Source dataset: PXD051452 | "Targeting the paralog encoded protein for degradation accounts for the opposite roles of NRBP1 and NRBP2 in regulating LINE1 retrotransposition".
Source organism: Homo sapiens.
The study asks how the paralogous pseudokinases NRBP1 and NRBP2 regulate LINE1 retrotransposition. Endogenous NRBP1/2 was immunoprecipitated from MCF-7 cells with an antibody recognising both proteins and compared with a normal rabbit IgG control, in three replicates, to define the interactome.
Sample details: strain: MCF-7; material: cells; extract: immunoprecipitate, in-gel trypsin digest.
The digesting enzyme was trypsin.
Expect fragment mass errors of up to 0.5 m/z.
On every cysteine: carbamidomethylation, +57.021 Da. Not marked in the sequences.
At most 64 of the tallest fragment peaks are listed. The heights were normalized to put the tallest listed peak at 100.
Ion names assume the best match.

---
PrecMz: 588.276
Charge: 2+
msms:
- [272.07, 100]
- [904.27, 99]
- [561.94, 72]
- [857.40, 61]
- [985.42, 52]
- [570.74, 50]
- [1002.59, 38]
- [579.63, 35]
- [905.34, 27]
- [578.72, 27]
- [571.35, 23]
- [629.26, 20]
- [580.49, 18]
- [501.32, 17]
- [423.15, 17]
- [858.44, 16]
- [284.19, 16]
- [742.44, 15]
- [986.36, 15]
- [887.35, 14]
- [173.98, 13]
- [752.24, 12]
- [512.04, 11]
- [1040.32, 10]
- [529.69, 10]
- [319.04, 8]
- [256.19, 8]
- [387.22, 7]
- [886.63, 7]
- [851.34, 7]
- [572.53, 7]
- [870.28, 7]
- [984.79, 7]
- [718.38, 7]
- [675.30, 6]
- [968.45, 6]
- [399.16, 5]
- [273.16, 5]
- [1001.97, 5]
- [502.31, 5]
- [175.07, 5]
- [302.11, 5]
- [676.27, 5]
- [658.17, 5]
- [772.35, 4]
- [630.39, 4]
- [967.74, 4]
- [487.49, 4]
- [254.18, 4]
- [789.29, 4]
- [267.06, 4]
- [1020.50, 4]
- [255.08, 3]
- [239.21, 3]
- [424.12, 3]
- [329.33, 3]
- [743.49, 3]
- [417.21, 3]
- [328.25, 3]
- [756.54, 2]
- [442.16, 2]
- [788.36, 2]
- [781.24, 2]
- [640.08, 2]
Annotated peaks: {"y2": 272.07, "y3": 387.22, "y4": 501.32, "y5": 629.26, "y6": 742.44, "y7": 857.40, "y8": 985.42, "b2": 319.04, "b5": 675.30, "b6": 789.29, "b7": 904.27, "y2-H2O": 254.18, "y8-NH3": 968.45, "b2-NH3": 302.11, "b3-NH3": 417.21, "b5-NH3": 658.17, "b6-NH3": 772.35, "b7-NH3": 887.35, "prec-H2O++": 579.63, "y4 iso1": 502.31, "y5 iso1": 630.39, "y6 iso1": 743.49, "y7 iso1": 858.44, "b7 iso1": 905.34, "y8 iso1": 986.36}
Peptide: W[Trp->Kynurenin]QDIQNDPR
Confidence: 90%
Runners-up: none
Monoisotopic mass: 1174.5367 Da
Matched intensity: 55%
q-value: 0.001
Measured neutral mass: 1174.537 Da